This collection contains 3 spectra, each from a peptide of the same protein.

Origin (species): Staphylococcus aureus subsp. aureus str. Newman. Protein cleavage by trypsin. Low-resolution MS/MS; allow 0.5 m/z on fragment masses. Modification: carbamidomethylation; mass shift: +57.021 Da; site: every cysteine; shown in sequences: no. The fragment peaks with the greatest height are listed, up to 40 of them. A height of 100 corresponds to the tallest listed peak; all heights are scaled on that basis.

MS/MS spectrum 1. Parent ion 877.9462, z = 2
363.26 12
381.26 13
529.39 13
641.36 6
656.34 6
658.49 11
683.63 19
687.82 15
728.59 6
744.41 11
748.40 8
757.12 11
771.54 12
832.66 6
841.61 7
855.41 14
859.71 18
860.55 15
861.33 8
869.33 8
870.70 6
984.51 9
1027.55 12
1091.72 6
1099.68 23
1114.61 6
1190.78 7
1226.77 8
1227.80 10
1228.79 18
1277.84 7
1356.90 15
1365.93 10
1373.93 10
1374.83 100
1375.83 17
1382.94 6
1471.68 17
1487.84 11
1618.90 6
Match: K(+8)MIPSYGESLIEDEK(+8)
Confidence: 99%
Fragment annotation:
y5	641.36
y7	841.61
y9	1027.55
y10	1190.78
y11	1277.84
y12	1374.83
y12^2	687.82
y13	1487.84
y13^2	744.41
y14	1618.90
b3	381.26
b6	728.59
b10	1114.61
b11	1227.80
b12	1356.90
b13	1471.68
b3-H2O	363.26
b9-NH3	984.51
precursor-H2O^2	869.33
y12 M+1	1375.83

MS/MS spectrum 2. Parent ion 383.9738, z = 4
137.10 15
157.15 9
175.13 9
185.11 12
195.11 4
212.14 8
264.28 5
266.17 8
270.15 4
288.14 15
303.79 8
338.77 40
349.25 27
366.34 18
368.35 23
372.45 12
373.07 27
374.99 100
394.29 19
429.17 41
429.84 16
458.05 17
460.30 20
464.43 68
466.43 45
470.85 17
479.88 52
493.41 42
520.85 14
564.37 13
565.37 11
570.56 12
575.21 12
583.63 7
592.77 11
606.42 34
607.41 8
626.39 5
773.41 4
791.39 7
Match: R(+10)VQVIK(+8)DTPEHGK(+8)
Confidence: 99%
Fragment annotation:
y2	212.14
y3	349.25
y3^2	175.13
y5	575.21
y5^2	288.14
y6^2	338.77
y7	791.39
y8^2	464.43
y9^2	520.85
y10^2	570.56
b2	266.17
b3	394.29
b4	493.41
b5	606.42
b5^2	303.79
b7^2	429.17
b8^2	479.88
b10^2	592.77
y1-H2O	137.10
y2-NH3	195.11
y7-H2O	773.41
b8-H2O^2	470.85
a3	366.34
y4-H2O or b12^3	460.30
b5 M+1	607.41

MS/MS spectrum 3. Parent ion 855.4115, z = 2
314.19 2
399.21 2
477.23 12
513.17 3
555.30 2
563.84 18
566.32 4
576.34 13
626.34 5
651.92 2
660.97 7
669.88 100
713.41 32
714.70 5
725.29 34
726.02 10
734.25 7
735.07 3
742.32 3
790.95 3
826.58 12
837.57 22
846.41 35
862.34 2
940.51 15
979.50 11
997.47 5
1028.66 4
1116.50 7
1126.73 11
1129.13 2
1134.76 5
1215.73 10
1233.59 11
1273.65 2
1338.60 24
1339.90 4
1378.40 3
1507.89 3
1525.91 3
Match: EIEPDWNIHVYER(+10)
Confidence: 99%
Fragment annotation:
y2	314.19
y3	477.23
y4	576.34
y5	713.41
y6	826.58
y7	940.51
y8	1126.73
y8^2	563.84
y10	1338.60
y10^2	669.88
y12^2	790.95
b8	997.47
b10	1233.59
b12	1525.91
y10-H2O^2	660.97
y11-H2O^2	725.29
b5-H2O	566.32
b8-H2O	979.50
b9-H2O	1116.50
b10-H2O	1215.73
a6	742.32
precursor-H2O^2	846.41

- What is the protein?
  Probable malate:quinone oxidoreductase 2 (mqo2, P65424).

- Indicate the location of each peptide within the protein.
  EIEPDWNIHVYER (27-39), RVQVIKDTPEHGK (397-409), KMIPSYGESLIEDEK (464-478).

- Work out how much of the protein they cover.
  8% coverage, from 41 of 498 residues.